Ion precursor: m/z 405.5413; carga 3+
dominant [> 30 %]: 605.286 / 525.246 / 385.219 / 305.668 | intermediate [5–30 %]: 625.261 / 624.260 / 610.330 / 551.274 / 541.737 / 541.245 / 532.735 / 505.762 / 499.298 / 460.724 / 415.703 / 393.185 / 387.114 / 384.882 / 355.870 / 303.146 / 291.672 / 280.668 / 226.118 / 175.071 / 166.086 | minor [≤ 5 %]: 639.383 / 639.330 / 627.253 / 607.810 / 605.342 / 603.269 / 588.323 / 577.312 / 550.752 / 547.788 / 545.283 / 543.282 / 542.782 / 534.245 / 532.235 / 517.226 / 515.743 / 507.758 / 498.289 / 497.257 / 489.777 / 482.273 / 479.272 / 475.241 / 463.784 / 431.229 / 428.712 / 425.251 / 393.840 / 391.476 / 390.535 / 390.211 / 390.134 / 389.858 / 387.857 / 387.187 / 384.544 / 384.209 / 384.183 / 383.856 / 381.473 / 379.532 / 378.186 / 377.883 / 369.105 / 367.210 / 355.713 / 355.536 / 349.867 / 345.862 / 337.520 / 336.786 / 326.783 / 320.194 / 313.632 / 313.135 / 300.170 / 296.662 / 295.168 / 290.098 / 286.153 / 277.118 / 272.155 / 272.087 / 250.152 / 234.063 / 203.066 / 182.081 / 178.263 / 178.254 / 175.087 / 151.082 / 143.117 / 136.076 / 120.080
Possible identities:
1. RVEPQPRM[Oxidation]W (good)
Calculated mass: 1213.6026 Da | Precursor error: -0.4 ppm | Explained intensity: 39% | Bond coverage: 4 of 8 | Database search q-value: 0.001 | Protein match: Junctional cadherin 5-associated protein (JCAD, Q9P266) | Position in protein: 889-897 | Measured neutral mass: 1213.602 Da | Order not fixed by the main ion series: R1-E3, P6-M8
Ions assigned: 120.080 b2-NH3++; 296.662 b5-H2O++; 303.146 y4++; 305.668 b5++; 367.210 b3-H2O; 384.209 p-CH4SO+++; 385.219 b3; 415.703 y6++; 479.272 int. PQPR; 482.273 b4; 505.762 b8++; 605.286 y4; 607.810 p++; 610.330 b5

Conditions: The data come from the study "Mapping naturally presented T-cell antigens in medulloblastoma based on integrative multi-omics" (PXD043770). Organism of origin: Homo sapiens. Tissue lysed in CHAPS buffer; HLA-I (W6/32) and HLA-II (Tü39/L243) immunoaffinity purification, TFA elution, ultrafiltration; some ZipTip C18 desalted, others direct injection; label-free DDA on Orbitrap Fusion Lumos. Sample details: material: brain tumor tissue; clinical group: medulloblastoma; extract: HLA class I immunoprecipitation (W6/32). The samples were not digested with a protease. Mass spectrometer: Orbitrap Fusion Lumos. Fragmentation method: CID.